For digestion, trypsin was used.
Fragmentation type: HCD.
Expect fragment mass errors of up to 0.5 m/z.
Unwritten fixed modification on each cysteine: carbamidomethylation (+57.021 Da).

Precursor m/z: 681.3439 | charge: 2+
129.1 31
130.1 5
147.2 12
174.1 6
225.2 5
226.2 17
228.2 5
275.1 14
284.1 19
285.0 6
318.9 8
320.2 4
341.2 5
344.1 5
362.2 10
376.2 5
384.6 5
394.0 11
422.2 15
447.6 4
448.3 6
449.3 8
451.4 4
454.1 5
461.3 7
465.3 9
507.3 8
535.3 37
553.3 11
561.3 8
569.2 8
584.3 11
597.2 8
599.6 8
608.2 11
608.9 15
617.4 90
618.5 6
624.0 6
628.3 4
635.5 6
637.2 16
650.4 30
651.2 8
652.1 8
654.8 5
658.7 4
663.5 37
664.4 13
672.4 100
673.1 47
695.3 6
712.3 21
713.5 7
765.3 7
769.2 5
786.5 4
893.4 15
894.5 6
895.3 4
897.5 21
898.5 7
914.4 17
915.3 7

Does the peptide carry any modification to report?
Yes - oxidation to kynurenine on W10.

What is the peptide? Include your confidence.
KPNEGADGQW(+3.99)KK, highly likely

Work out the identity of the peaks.
672.4 → precursor-H2O++
617.4 → y11++
129.1 → y1-H2O
650.4 → y5
712.3 → b7
897.5 → b9
226.2 → b2
893.4 → y8
275.1 → y2
147.2 → y1
608.2 → b11++ or y11-H2O++
465.3 → y3
597.2 → b6
651.2 → y5 isotope
898.5 → b9 isotope
765.3 → y6
713.5 → b7 isotope
695.3 → b7-NH3
894.5 → y8 isotope
448.3 → y3-NH3
769.2 → b8